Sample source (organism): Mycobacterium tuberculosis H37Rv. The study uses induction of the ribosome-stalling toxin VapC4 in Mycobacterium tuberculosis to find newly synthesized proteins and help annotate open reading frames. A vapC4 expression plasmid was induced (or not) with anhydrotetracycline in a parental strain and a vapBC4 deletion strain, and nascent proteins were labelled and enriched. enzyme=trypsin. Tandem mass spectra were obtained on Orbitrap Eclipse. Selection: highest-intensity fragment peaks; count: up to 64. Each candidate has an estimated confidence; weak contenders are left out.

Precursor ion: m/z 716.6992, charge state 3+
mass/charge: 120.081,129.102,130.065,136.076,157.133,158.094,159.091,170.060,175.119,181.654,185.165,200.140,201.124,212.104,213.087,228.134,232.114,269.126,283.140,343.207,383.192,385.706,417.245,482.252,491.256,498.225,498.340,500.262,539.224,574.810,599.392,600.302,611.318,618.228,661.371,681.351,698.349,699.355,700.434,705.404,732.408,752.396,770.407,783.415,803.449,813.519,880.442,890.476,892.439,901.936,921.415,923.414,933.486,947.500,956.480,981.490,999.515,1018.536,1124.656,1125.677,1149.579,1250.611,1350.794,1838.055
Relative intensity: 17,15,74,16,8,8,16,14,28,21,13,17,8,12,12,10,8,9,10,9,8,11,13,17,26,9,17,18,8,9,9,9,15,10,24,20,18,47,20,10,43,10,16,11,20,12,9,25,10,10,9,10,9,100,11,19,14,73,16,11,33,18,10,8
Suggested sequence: QVATDLAAQTMAGSAAMLLER
Confidence: confident, 99%
Molecular formula: C89H154N26O31S2
Calculated mass: 2147.0715 Da
Precursor mass error: +2.0 ppm
Matched intensity: 45%
Protein match: Pyrroline-5-carboxylate reductase (proC, P9WHU7)
Protein's organism: Mycobacterium tuberculosis
Residues whose order the peaks leave open: Q1-V2, A3-A8, M17-L18, L19-E20
Fragment assignments: y(1)-NH3 (158.094) | y(1) (175.119) | a(2) (200.140) | b(2) (228.134) | b(4)-NH3 (383.192) | y(3) (417.245) | b(5)-NH3 (498.225) | y(5) (661.371) | b(7)-H2O (681.351) | y(6) (732.408) | b(8)-H2O (752.396) | b(8) (770.407) | y(7) (803.449) | b(9)-H2O (880.442) | y(8) (890.476) | y(9) (947.500) | b(10)-H2O (981.490) | b(10) (999.515) | y(10) (1018.536) | y(11) (1149.579) | y(12) (1250.611)